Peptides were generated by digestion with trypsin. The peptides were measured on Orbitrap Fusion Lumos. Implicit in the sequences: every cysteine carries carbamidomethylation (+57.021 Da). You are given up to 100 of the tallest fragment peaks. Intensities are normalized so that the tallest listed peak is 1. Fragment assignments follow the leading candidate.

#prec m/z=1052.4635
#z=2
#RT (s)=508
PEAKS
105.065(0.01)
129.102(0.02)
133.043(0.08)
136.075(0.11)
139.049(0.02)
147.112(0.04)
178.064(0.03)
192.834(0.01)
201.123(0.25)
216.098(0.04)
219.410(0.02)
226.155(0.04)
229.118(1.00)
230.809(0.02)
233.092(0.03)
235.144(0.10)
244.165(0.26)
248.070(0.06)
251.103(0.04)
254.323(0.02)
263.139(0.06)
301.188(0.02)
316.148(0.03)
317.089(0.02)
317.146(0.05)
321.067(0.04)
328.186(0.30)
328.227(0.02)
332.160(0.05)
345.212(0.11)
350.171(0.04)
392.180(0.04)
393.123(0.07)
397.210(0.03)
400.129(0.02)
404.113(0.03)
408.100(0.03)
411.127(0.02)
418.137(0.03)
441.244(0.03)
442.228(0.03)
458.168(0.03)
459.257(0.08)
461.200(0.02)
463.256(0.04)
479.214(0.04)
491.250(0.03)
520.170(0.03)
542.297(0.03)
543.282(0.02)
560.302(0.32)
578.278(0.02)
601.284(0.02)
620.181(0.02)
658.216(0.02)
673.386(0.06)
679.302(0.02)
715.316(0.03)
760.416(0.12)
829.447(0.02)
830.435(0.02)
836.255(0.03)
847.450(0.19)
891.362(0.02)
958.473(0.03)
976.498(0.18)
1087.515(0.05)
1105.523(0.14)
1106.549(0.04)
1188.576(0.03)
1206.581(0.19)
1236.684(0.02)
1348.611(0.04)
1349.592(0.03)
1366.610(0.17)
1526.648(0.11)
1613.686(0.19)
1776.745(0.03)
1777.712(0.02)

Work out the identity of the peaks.
147.112 → y1 +K
244.165 → y2 +P
345.212 → y3 +T
459.257 → y4 +N
560.302 → y5 +T
673.386 → y6 +I
760.416 → y7 +S
847.450 → y8 +S
976.498 → y9 +E
1105.523 → y10 +E
1206.581 → y11 +T
1366.610 → y12 +C
1526.648 → y13 +C
1613.686 → y14 +S
1776.745 → y15 +Y
229.118 → b2 +VE
328.186 → b3 +V
491.250 → b4 +Y
578.278 → b5 +S
129.102 → y1-H2O
226.155 → y2-H2O
441.244 → y4-H2O
442.228 → y4-NH3
542.297 → y5-H2O
543.282 → y5-NH3
829.447 → y8-H2O
958.473 → y9-H2O
1087.515 → y10-H2O
1188.576 → y11-H2O
1348.611 → y12-H2O
1349.592 → y12-NH3
201.123 → a2
463.256 → a4
216.098 → internal TN
233.092 → internal YS-H2O
235.144 → internal VY-CO
248.070 → internal SC
251.103 → internal YS
263.139 → internal VY
317.146 → internal TNT
321.067 → internal CC
332.160 → internal VYS-H2O
350.171 → internal VYS
392.180 → internal EVY
408.100 → internal SCC
479.214 → internal EVYS
520.170 → internal CTEE
133.043 → C(cam) immonium
136.075 → Y immonium

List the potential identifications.
VEVYSCCTEESSITNTPK (0.99)

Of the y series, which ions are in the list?
y1, y2, y3, y4, y5, y6, y7, y8, y9, y10, y11, y12, y13, y14 and y15.

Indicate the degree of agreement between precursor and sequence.
Theoretical m/z 1052.4641; mass error -0.6 ppm.

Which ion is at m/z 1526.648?
m/z 1526.648 represents y13, namely the last 13 residues (CCTEESSITNTPK), charge 1+.